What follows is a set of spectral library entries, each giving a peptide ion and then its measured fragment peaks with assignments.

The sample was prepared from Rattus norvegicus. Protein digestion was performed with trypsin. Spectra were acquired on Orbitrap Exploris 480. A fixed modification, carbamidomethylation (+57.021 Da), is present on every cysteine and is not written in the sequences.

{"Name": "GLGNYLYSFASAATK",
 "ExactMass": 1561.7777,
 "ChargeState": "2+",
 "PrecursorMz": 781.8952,
 "peaks": [[120.081,63,"F immonium"],[129.102,68,"y1-H2O"],[136.076,88,"Y immonium"],[143.118,63,"a2"],[147.113,33,"y1"],[171.113,36,"b2"],[172.072,15,"int. GN"],[173.128,17],[175.119,30],[199.180,21],[201.123,23],[207.113,15,"int. SF-CO"],[226.118,14],[226.320,69],[226.336,50],[227.175,24],[228.134,14,"b3"],[229.118,13],[235.107,14,"int. SF"],[240.134,13],[244.165,25],[248.161,15,"y2"],[261.160,13],[297.155,21],[319.198,17,"y3"],[335.135,18,"int. GNY"],[342.178,14,"b4"],[390.236,19,"y4"],[403.198,19],[460.218,32],[477.271,27,"y5"],[488.214,20,"b5-NH3"],[505.239,15,"b5"],[548.305,18,"y6"],[573.301,26],[695.373,21,"y7"],[748.319,12],[945.467,100,"y9"],[1058.552,50,"y10"],[1221.617,16,"y11"]]}
Chance of being right: 0.99